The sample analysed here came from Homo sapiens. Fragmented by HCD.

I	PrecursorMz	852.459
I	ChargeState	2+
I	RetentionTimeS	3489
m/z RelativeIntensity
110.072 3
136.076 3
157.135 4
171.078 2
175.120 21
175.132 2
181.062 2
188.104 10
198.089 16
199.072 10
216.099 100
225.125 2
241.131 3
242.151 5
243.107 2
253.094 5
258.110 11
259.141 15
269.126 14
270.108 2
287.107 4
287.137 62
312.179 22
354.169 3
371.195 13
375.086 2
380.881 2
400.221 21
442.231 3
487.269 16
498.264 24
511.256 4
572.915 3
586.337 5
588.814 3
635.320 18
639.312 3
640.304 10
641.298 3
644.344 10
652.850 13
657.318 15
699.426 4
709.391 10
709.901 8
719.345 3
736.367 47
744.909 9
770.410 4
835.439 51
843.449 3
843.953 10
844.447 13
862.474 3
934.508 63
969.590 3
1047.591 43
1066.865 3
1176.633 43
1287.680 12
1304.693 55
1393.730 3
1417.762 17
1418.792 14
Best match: NTAIQEIVVTHWHR (very strong, 99%)
Mods: none
Molecular formula: C76H118N24O21
Theoretical neutral mass: 1702.8903 Da
Protein match: Endoribonuclease LACTB2 (LACTB2, Q53H82)
Position in protein: 67-80
Organism: Homo sapiens
Labelled peaks: [(175.120, "y1"), (312.179, "y2"), (498.264, "y3"), (635.320, "y4"), (736.367, "y5"), (835.439, "y6"), (934.508, "y7"), (1047.591, "y8"), (1176.633, "y9"), (588.814, "y9^2"), (1304.693, "y10"), (652.850, "y10^2"), (1417.762, "y11"), (709.391, "y11^2"), (744.909, "y12^2"), (216.099, "b2"), (287.137, "b3"), (400.221, "b4"), (657.318, "b6"), (770.410, "b7"), (719.345, "y5-NH3"), (1287.680, "y10-NH3"), (644.344, "y10-NH3^2"), (198.089, "b2-H2O"), (199.072, "b2-NH3"), (269.126, "b3-H2O"), (270.108, "b3-NH3"), (511.256, "b5-NH3"), (639.312, "b6-H2O"), (640.304, "b6-NH3"), (188.104, "a2"), (259.141, "a3"), (843.449, "p-H2O^2"), (843.953, "p-NH3^2"), (242.151, "IQ internal"), (258.110, "QE internal"), (371.195, "IQE internal"), (442.231, "AIQE internal"), (110.072, "imm H"), (844.447, "p-NH3^2 13C")]